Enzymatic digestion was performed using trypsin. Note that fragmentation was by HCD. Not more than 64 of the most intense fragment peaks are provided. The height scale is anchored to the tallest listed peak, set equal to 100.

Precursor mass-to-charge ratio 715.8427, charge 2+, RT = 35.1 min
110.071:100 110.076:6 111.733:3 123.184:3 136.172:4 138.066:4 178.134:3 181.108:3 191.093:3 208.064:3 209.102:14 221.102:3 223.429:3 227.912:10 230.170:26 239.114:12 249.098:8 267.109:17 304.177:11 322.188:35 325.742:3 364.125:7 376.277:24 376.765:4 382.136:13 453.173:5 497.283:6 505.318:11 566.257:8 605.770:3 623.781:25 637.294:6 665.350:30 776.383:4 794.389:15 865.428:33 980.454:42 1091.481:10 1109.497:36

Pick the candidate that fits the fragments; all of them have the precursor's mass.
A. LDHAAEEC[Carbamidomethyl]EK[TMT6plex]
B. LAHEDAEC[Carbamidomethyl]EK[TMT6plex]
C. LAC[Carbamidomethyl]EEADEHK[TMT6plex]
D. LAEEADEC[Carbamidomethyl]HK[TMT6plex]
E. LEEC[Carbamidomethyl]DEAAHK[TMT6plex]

The answer is B. Series b and y, matched ions: 5 for A, 11 for B, 2 for C, 2 for D and 1 for E.

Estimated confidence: 0.99
Peaks accounted for:
376.28 y1
505.32 y2
665.35 y3
794.39 y4
865.43 y5
980.45 y6
1109.50 y7
623.78 y8^2+
322.19 b3
566.26 b5
637.29 b6
776.38 y4-18
1091.48 y7-18
304.18 b3-18
181.11 int AH-28
209.10 int AH
239.11 int HE-28
249.10 int HE-18
267.11 int HE
364.13 int HED-18
382.14 int HED
453.17 int AHED
110.07 Imm-H
230.17 cleaved tag